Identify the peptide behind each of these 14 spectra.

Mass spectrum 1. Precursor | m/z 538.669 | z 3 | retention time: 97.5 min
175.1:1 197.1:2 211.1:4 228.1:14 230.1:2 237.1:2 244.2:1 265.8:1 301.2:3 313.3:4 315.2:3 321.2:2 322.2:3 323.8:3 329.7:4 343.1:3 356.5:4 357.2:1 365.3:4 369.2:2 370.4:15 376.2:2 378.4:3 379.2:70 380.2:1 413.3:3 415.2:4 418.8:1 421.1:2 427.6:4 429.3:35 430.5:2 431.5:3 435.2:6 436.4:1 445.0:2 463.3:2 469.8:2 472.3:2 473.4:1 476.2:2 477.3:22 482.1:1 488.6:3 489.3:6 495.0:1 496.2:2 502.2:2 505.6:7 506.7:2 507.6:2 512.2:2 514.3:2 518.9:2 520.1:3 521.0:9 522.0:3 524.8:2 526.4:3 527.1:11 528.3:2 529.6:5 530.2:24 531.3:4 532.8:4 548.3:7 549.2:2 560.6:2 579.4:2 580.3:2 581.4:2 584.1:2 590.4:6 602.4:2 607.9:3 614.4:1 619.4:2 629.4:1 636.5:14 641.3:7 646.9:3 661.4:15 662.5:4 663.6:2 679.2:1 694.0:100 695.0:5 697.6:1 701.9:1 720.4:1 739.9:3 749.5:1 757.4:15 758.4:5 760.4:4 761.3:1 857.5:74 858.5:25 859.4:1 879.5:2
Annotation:
228.1: b2
322.2: y2
343.1: b3
370.4: b5-H2O 2+
379.2: b5 2+
429.3: y7 2+
435.2: y3
436.4: y3 isotope
477.3: b7 2+
530.2: y4-H2O
548.3: y4
549.2: y4 isotope
590.4: b9 2+
607.9: y8 2+
636.5: y9 2+
646.9: b10 2+
661.4: y5
662.5: y5 isotope
694.0: y10 2+
757.4: b5
758.4: b5 isotope
760.4: y6
761.3: y6 isotope
857.5: y7
858.5: y7 isotope
Peptide matches:
- VQDGK[+229.1629]PVILLFR (99%)
Modified residues: a TMT 6/10/11-plex tag on K5
Intensity explained: 70%
Protein: Aladin (AAAS, Q9NRG9)
Location: 421-432
Order not fixed by the main ion series: V1-Q2, F11-R12

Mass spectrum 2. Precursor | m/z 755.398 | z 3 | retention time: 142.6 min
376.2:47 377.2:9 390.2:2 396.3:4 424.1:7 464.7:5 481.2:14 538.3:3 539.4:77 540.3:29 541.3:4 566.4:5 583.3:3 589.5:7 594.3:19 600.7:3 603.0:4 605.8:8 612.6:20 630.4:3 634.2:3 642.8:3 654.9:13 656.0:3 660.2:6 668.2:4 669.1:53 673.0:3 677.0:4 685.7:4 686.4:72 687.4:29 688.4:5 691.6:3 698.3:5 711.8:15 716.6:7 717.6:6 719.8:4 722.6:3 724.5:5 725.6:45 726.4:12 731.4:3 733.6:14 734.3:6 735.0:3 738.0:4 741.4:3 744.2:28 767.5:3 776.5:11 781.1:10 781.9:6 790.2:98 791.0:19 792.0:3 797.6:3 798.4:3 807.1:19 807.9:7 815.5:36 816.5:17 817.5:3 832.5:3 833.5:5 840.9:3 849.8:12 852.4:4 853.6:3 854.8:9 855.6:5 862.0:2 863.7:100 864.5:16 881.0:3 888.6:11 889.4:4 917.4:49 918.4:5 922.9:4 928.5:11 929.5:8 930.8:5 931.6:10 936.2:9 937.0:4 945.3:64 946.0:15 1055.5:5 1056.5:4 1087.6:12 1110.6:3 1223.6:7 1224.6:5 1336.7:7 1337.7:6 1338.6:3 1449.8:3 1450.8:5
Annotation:
376.2: y1
377.2: y1 isotope
539.4: y2
540.3: y2 isotope
612.6: b11 2+
669.1: b12 2+
686.4: y3
687.4: y3 isotope
725.6: b13 2+
781.1: b14-H2O 2+
790.2: b14 2+
815.5: y4
816.5: y4 isotope
854.8: b15-H2O 2+ or b15-NH3 2+
863.7: b15 2+
928.5: y5
929.5: y5 isotope
936.2: b16-H2O 2+
945.3: b16 2+
1055.5: b9
1223.6: b11
1224.6: b11 isotope
1336.7: b12
1337.7: b12 isotope
1449.8: b13
Peptide matches:
- IGDQEFDHLPALLEFYK[+229.1629] (99%)
Modified residues: a TMT 6/10/11-plex tag on K17
Intensity explained: 60%
Protein: Crk-like protein (CRKL, P46109)
Location: 73-89
Order not fixed by the main ion series: I1-L9, P10-A11

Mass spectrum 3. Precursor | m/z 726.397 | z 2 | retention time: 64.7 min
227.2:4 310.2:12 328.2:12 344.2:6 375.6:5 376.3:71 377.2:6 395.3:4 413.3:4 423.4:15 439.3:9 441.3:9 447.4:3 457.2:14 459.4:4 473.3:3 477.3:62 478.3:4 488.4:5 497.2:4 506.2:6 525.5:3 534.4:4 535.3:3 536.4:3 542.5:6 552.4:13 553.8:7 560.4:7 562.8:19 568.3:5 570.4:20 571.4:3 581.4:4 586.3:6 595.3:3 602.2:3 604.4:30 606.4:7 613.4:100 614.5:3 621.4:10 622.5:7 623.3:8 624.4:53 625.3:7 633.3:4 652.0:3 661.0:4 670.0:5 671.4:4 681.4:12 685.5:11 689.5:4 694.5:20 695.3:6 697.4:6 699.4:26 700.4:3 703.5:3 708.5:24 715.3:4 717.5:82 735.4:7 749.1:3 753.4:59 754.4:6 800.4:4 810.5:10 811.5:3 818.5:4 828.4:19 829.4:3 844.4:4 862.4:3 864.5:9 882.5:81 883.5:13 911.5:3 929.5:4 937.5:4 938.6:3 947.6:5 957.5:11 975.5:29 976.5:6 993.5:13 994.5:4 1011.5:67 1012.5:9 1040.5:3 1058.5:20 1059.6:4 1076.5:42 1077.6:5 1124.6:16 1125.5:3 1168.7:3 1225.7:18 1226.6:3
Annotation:
227.2: b2
310.2: b3-H2O
328.2: b3
376.3: y1
377.2: y1 isotope
413.3: a4
423.4: b4-H2O
441.3: b4
459.4: y2-H2O
477.3: y2
478.3: y2 isotope
552.4: b5-H2O
562.8: y7 2+
570.4: b5
571.4: b5 isotope
604.4: y8-H2O 2+
606.4: y3-H2O
613.4: y8 2+
624.4: y3
625.3: y3 isotope
681.4: b6-H2O
699.4: b6
700.4: b6 isotope
717.5: precursor-H2O 2+
735.4: y4-H2O
753.4: y4
754.4: y4 isotope
800.4: a7
810.5: b7-H2O
811.5: b7-H2O isotope
828.4: b7
829.4: b7 isotope
864.5: y5-H2O
882.5: y5
883.5: y5 isotope
957.5: b8-H2O
975.5: b8
976.5: b8 isotope
993.5: y6-H2O
1011.5: y6
1012.5: y6 isotope
1058.5: b9-H2O
1059.6: b9-H2O isotope
1076.5: b9
1077.6: b9 isotope
1124.6: y7
1125.5: y7 isotope
1225.7: y8
1226.6: y8 isotope
Peptide matches:
- LITLEEEM[+15.9949]TK[+229.1629] (99%)
Modified residues: oxidation on M8 and a TMT 6/10/11-plex tag on K10
Intensity explained: 79%
Protein: Protein disulfide-isomerase (P4HB, P07237)
Location: 317-326
Order not fixed by the main ion series: none

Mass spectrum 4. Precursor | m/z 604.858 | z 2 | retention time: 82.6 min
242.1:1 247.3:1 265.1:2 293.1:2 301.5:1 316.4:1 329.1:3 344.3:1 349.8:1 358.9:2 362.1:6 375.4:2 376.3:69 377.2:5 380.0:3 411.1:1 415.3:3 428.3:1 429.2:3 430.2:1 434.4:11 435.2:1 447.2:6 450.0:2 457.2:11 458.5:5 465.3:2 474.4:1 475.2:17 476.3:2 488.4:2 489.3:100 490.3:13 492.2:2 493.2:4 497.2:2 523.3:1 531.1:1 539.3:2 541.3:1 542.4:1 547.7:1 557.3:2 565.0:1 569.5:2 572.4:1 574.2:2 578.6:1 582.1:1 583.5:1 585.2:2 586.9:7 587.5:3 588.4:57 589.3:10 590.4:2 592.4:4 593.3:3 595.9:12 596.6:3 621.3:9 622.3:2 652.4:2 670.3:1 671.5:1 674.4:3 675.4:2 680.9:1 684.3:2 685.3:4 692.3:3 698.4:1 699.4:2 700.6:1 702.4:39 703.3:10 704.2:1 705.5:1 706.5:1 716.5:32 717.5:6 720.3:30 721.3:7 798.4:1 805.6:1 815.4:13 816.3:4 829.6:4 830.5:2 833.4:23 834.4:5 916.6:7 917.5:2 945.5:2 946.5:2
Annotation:
362.1: b3-H2O
376.3: y1
377.2: y1 isotope
380.0: b3
415.3: y5 2+
475.2: b4-H2O
476.3: b4-H2O isotope
489.3: y2
490.3: y2 isotope
493.2: b4
588.4: y3
589.3: y3 isotope
595.9: precursor-H2O 2+
621.3: b5
622.3: b5 isotope
692.3: a6
702.4: b6-H2O
716.5: y4
717.5: y4 isotope
720.3: b6
721.3: b6 isotope
815.4: b7-H2O
816.3: b7-H2O isotope
829.6: y5
830.5: y5 isotope
833.4: b7
834.4: b7 isotope
916.6: y6
917.5: y6 isotope
Peptide matches:
- EYSLQVLK[+229.1629] (99%)
Modified residues: a TMT 6/10/11-plex tag on K8
Intensity explained: 76%
Protein: Serine hydroxymethyltransferase, mitochondrial (SHMT2, P34897)
Location: 349-356
Order not fixed by the main ion series: E1-Y2

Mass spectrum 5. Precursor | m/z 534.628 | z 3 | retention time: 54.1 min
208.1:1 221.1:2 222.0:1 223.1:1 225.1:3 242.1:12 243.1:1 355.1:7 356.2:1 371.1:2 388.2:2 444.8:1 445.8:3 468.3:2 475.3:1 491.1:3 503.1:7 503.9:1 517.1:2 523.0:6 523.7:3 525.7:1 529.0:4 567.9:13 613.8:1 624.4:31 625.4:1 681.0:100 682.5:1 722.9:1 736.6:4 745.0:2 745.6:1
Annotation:
225.1: b2-NH3
242.1: b2
355.1: b3
356.2: b3 isotope
445.8: y5 2+
503.1: y6 2+
567.9: y7 2+
624.4: y8 2+
681.0: y9 2+
745.0: y10 2+
Peptide matches:
- LQLLEDDK[+229.1629]ENR (99%)
Modified residues: a TMT 6/10/11-plex tag on K8
Intensity explained: 80%
Protein: Poly [ADP-ribose] polymerase 1 (PARP1, P09874)
Location: 572-582
Order not fixed by the main ion series: D7-R11

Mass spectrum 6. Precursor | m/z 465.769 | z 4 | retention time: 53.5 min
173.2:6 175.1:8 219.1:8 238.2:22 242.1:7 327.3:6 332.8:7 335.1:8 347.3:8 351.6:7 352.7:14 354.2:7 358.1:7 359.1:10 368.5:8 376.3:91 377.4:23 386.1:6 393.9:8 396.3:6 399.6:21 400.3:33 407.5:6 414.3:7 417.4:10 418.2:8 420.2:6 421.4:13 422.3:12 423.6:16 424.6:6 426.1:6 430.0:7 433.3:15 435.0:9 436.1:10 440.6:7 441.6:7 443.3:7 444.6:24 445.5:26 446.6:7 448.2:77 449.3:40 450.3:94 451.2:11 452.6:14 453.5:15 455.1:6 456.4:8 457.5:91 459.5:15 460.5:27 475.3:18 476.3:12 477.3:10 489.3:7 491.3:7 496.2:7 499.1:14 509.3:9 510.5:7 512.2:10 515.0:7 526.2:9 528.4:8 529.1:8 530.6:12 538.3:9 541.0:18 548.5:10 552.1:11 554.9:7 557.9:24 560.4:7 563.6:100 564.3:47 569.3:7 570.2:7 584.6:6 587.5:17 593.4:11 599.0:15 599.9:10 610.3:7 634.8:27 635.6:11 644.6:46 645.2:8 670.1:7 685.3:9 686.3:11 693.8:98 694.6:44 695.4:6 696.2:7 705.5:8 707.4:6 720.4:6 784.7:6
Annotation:
173.2: b2
376.3: y1
377.4: y1 isotope
457.5: y2-H2O
475.3: y2
499.1: y7 2+
563.6: y8 2+ or y14 3+
593.4: b6
599.0: y9 2+
693.8: b14 2+
Peptide matches:
- TALHVAAAEGHVEVVK[+229.1629] (99%)
Modified residues: a TMT 6/10/11-plex tag on K16
Intensity explained: 28%
Protein: Glutaminase kidney isoform, mitochondrial (GLS, O94925)
Location: 588-603
Order not fixed by the main ion series: T1-A2, L3-A6, A8-E9, G10-V14

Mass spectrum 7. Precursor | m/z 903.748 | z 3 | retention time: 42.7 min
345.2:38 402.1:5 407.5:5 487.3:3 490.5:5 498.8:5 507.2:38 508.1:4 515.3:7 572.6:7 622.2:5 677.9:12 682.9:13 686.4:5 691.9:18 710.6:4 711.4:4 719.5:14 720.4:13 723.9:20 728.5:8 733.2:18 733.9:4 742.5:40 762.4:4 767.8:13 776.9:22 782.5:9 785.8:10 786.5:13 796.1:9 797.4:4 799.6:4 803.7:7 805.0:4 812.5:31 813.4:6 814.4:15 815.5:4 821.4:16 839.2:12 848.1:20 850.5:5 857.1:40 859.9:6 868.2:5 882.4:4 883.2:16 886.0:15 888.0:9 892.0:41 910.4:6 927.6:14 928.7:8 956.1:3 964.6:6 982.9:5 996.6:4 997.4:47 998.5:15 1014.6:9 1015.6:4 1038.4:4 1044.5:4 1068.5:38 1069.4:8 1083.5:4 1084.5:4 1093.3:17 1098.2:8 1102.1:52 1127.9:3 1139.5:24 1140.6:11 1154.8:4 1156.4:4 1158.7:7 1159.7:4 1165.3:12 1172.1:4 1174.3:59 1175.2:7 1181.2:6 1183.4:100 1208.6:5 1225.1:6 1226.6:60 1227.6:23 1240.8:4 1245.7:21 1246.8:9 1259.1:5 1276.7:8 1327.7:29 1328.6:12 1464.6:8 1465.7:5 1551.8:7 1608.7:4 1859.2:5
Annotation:
345.2: b1
487.3: a3
507.2: y5
508.1: y5 isotope
515.3: b3
622.2: y6
682.9: b12-H2O 2+
686.4: b5
691.9: b12 2+
723.9: y14-H2O 2+
733.2: y14 2+ or b13-H2O 2+
742.5: b13 2+
782.5: y7
785.8: b14 2+
796.1: y16-H2O 2+
797.4: b6-NH3
812.5: b15-H2O 2+
814.4: b6
815.5: b6 isotope
821.4: b15 2+
848.1: b16-H2O 2+
857.1: b16 2+
892.0: y18 2+
910.4: y8
927.6: b7
928.7: b7 isotope
964.6: b18 2+
996.6: b8-H2O
997.4: y9
998.5: y9 isotope
1014.6: b8
1015.6: b8 isotope
1044.5: b19 2+
1068.5: y10
1069.4: y10 isotope
1083.5: b9-H2O
1093.3: b20-H2O 2+
1098.2: y22 2+
1102.1: b20 2+
1139.5: y11
1154.8: y23 2+
1158.7: b10
1159.7: b10 isotope
1172.1: b22-H2O 2+
1174.3: y24-H2O 2+
1181.2: b22 2+
1183.4: y24 2+
1226.6: y12
1227.6: y12 isotope
1245.7: b11
1246.8: b11 isotope
1259.1: b24-H2O 2+
1327.7: y13
1328.6: y13 isotope
1464.6: y14
1465.7: y14 isotope
1551.8: y15
1608.7: y16
Peptide matches:
- [+229.1629]-N[+0.9840]GLGNQLSSGSHTSAASQC[+57.0215]DSASSR (98%)
Modified residues: a TMT 6/10/11-plex tag on the N-terminus, deamidation on N1 and carbamidomethylation on C19
Intensity explained: 77%
Protein: Threonylcarbamoyladenosine tRNA methylthiotransferase (CDKAL1, Q5VV42)
Location: 520-544
Order not fixed by the main ion series: G4-N5, S21-A22, S23-R25

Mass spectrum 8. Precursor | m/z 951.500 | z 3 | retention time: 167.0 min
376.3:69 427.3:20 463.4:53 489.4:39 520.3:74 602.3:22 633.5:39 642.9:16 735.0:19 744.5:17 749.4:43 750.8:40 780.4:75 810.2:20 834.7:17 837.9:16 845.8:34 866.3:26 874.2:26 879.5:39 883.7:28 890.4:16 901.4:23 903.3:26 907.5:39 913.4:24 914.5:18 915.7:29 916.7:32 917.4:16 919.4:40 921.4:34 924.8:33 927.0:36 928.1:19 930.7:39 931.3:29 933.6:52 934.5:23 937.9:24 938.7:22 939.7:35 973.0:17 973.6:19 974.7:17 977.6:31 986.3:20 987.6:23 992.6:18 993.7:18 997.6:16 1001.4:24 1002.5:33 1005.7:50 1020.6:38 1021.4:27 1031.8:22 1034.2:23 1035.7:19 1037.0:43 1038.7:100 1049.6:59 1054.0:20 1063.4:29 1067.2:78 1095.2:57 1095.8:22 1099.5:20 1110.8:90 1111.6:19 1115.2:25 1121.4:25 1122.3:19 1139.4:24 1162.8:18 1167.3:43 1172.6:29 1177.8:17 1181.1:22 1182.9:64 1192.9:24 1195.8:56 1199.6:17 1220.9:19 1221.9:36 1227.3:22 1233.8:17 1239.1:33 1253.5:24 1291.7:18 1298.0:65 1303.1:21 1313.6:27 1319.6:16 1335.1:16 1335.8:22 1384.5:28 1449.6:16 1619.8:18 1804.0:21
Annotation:
376.3: y1
463.4: y2
520.3: y3
602.3: b5-H2O
633.5: y4
780.4: y5
810.2: b16 2+
845.8: b17 2+
879.5: y6
903.3: b8-H2O
921.4: b8
987.6: b20 2+
992.6: y7
1002.5: b9-H2O or y19 2+
1020.6: b9
1021.4: b9 isotope
1037.0: b21 2+
1049.6: y8
1110.8: b22 2+
1121.4: b10
1122.3: b10 isotope
1162.8: y9
1167.3: b23 2+
1181.1: y22 2+
1195.8: b24 2+
1233.8: y10
1239.1: b25 2+
1449.6: b14
1619.8: b16
Peptide matches:
- TNLYQDDAVTGEAAGLALGLVM[+15.9949]LGSK[+229.1629] (99%)
Modified residues: oxidation on M22 and a TMT 6/10/11-plex tag on K26
Intensity explained: 35%
Protein: 26S proteasome non-ATPase regulatory subunit 1 (PSMD1, Q99460)
Location: 499-524
Order not fixed by the main ion series: T1-Y4, Q5-A8, G11-A14, G15-L16

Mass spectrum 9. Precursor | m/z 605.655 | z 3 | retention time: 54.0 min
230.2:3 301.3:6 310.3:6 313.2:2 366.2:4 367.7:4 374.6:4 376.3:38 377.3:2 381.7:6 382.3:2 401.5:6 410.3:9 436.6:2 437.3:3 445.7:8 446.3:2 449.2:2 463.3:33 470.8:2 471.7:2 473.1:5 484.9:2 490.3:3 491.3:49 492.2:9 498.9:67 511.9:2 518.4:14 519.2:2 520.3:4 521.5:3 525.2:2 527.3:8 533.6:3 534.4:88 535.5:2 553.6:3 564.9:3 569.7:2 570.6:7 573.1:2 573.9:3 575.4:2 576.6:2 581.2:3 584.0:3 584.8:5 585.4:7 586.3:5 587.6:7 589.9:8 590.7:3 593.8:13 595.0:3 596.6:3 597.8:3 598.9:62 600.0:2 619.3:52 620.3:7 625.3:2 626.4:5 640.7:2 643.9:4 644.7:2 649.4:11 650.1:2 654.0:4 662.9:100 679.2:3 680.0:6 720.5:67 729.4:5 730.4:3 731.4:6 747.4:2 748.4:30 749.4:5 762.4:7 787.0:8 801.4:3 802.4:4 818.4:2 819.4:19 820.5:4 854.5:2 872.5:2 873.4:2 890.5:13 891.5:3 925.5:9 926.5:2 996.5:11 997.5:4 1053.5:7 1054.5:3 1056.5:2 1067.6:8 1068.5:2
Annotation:
376.3: y1
377.3: y1 isotope
410.3: y5 2+
463.3: b5 2+
491.3: y2
492.2: y2 isotope
498.9: b6 2+
518.4: b2
519.2: b2 isotope
527.3: y7 2+
534.4: b7 2+
598.9: b8 2+
619.3: y3
620.3: y3 isotope
649.4: y9 2+
662.9: b9 2+
720.5: b10 2+
729.4: y10 2+
731.4: y4-NH3
748.4: y4
749.4: y4 isotope
762.4: b4
819.4: y5
820.5: y5 isotope
890.5: y6
891.5: y6 isotope
925.5: b5
926.5: b5 isotope
996.5: b6
997.5: b6 isotope
1053.5: y7
1054.5: y7 isotope
1067.6: b7
1068.5: b7 isotope
Peptide matches:
- K[+229.1629]C[+57.0215]PFYAAEQDK[+229.1629] (85%)
- [+229.1629]-KC[+57.0215]PFYAAEQDK[+229.1629] (10%)
Positional isomers that this scan does not fully resolve.
Modified residues: a TMT 6/10/11-plex tag on K1, carbamidomethylation on C2 and a TMT 6/10/11-plex tag on K11
Intensity explained: 76%
Protein: Heme oxygenase 2 (HMOX2, P30519)
Location: 264-274
Order not fixed by the main ion series: P3-F4

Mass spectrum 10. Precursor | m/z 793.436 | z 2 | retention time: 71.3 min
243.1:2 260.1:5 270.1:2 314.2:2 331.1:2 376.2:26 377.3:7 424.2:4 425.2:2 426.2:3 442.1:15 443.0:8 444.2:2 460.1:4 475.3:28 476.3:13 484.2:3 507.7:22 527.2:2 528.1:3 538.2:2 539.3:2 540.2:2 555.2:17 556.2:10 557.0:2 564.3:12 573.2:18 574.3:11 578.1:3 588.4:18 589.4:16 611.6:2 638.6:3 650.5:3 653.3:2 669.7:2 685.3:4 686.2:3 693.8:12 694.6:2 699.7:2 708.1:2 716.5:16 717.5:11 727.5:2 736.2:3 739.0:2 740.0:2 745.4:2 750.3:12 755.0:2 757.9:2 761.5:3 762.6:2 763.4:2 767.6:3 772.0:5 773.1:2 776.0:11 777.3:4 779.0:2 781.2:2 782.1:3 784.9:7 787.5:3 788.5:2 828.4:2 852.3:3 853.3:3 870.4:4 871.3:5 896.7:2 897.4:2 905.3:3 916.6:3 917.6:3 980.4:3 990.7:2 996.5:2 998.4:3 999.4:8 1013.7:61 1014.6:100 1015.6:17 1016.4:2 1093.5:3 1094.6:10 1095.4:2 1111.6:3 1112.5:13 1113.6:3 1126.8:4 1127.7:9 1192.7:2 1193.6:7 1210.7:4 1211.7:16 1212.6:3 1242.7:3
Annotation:
260.1: a3
376.2: y1
377.3: y1 isotope
442.1: b5-H2O
460.1: b5
475.3: y2
555.2: b6-H2O
564.3: y8 2+
573.2: b6
588.4: y3
716.5: y4
787.5: y5
788.5: y5 isotope
852.3: b9-H2O
870.4: b9
916.6: y6
980.4: b10-H2O
998.4: b10
1013.7: y7
1093.5: b11-H2O
1094.6: b11-NH3
1095.4: b11-NH3 isotope
1111.6: b11
1126.8: y8
1193.6: b12-NH3
1210.7: b12
Peptide matches:
- EASGDLPEAQIVK[+229.1629] (99%)
Modified residues: a TMT 6/10/11-plex tag on K13
Intensity explained: 39%
Protein: Nuclear pore complex protein Nup98-Nup96 (NUP98, P52948)
Location: 1255-1267
Order not fixed by the main ion series: E1-D5

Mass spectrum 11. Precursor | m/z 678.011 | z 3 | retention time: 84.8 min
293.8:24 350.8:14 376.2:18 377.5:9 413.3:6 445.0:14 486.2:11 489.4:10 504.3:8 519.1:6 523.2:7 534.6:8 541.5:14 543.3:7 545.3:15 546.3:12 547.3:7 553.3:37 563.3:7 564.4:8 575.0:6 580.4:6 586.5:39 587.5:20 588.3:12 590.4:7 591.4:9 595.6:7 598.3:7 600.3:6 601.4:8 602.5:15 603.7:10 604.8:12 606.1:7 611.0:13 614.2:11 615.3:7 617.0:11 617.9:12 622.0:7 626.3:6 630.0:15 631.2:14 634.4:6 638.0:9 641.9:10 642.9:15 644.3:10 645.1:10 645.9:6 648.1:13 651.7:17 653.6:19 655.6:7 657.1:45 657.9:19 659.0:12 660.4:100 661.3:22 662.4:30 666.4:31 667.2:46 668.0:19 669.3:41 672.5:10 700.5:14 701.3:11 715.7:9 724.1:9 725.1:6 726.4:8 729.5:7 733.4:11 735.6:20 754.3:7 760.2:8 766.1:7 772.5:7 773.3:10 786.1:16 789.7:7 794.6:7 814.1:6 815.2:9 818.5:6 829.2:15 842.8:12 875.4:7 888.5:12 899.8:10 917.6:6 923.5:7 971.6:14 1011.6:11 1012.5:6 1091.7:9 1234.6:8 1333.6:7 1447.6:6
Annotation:
293.8: y3 2+
350.8: y4 2+
376.2: y1
489.4: y2
586.5: y3
614.2: b5-H2O
644.3: y9 2+
667.2: b11 2+
700.5: y4
724.1: b12 2+
772.5: b13 2+
829.2: b14 2+
875.4: b7
Peptide matches:
- IQFENNEDQDVNPLK[+229.1629] (85%)
- none of these (15%)
Modified residues: a TMT 6/10/11-plex tag on K15
Intensity explained: 17%
Protein: Elongator complex protein 1 (ELP1, O95163)
Location: 488-502
Order not fixed by the main ion series: I1-N6, D8-V11

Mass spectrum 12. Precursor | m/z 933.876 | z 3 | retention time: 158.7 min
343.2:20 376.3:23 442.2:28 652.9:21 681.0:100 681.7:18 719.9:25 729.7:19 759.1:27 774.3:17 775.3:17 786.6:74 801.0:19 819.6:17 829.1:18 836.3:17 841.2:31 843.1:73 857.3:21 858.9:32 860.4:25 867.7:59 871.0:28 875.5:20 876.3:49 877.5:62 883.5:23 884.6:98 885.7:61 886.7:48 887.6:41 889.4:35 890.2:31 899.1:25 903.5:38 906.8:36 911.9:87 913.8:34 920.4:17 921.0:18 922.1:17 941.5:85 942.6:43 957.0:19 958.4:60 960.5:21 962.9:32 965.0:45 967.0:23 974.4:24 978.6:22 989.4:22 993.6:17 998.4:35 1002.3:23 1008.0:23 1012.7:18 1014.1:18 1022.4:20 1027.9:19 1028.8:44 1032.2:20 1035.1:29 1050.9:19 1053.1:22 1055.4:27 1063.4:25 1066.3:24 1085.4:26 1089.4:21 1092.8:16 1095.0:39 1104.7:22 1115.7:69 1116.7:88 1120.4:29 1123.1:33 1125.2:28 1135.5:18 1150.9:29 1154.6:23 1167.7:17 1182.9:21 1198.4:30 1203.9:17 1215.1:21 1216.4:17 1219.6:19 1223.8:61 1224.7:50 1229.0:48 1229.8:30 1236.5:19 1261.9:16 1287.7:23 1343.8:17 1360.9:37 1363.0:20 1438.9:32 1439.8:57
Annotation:
343.2: b1
376.3: y1
681.0: b10 2+
719.9: y11 2+ or y17 3+
729.7: b11 2+
884.6: b6
885.7: b6 isotope
941.5: y6
942.6: y6 isotope
958.4: y15 2+
1028.8: y7
1095.0: b18 2+ or b8
1115.7: y8
1123.1: y18 2+
1223.8: b9
1224.7: b9 isotope
1229.0: y20 2+ or y9
1360.9: b10
1438.9: y11
Peptide matches:
- [+229.1629]-LVLSLEPLEHPLISSPSFFSK[+229.1629] picked at isotope +1 (99%)
Modified residues: a TMT 6/10/11-plex tag on the N-terminus and a TMT 6/10/11-plex tag on K21
Intensity explained: 29%
Protein: Telomere-associated protein RIF1 (RIF1, Q5UIP0)
Location: 453-473
Order not fixed by the main ion series: V2-L3, S4-E6, P7-E9, P16-S20

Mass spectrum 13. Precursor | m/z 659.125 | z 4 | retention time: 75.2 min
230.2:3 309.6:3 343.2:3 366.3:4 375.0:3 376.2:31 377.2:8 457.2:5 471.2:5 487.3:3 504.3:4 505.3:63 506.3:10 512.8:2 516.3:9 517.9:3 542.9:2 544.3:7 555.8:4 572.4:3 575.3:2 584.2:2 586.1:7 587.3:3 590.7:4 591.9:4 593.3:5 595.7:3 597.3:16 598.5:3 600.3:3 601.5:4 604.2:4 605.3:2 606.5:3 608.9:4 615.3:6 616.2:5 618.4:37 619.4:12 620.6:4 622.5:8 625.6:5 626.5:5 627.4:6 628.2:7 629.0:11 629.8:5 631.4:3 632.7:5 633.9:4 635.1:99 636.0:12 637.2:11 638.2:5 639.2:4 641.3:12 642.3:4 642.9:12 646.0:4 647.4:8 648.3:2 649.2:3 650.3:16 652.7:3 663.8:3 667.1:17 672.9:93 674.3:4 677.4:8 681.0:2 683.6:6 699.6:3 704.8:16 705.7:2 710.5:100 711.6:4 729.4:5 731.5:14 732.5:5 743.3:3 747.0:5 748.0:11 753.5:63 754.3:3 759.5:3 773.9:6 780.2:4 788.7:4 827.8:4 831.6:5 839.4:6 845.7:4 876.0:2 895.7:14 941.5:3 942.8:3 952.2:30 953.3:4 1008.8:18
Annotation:
376.2: y1
377.2: y1 isotope
505.3: y2
506.3: y2 isotope
516.3: b9 3+
597.3: b11 3+
618.4: y3
619.4: y3 isotope
635.1: b12 3+
672.9: b13 3+
710.5: b14 3+
731.5: y4
732.5: y4 isotope
753.5: b15 3+
895.7: b11 2+
952.2: b12 2+
1008.8: b13 2+
Peptide matches:
- K[+229.1629]VENEDMNK[+229.1629]DQILLEK[+229.1629] (85%)
- [+229.1629]-KVENEDMNK[+229.1629]DQILLEK[+229.1629] (15%)
Positional isomers that this scan does not fully resolve.
Modified residues: a TMT 6/10/11-plex tag on K1, a TMT 6/10/11-plex tag on K9 and a TMT 6/10/11-plex tag on K16
Intensity explained: 60%
Protein: Septin-2 (SEPTIN2, Q15019)
Location: 310-325
Order not fixed by the main ion series: K1-K9, D10-Q11

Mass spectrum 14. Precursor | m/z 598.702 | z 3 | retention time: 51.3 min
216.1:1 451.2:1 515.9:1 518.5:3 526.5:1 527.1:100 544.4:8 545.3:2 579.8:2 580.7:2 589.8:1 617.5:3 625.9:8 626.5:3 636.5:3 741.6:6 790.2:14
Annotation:
216.1: b2
527.1: y10 3+
544.4: y3
545.3: y3 isotope
579.8: y6 2+
625.9: b9 2+
741.6: y9 2+
790.2: y10 2+
Peptide matches:
- TNPPLIQEK[+229.1629]PAK[+229.1629] (99%)
Modified residues: a TMT 6/10/11-plex tag on K9 and a TMT 6/10/11-plex tag on K12
Intensity explained: 89%
Protein: Eukaryotic translation initiation factor 4 gamma 2 (EIF4G2, P78344)
Location: 521-532
Order not fixed by the main ion series: T1-N2, P4-I6, Q7-K9, P10-K12

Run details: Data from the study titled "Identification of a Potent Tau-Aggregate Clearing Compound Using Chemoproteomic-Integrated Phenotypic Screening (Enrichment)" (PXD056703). The sample was taken from Homo sapiens. Sample conditions: strain: SH-SY5Y; material: cell lysate; extract: streptavidin enrichment of probe-labelled proteins. Protein digestion was performed with trypsin. Mass spectrometer: Orbitrap Fusion Lumos. Fragmentation method: CID. MS2 resolution: low (0.5 m/z tolerance).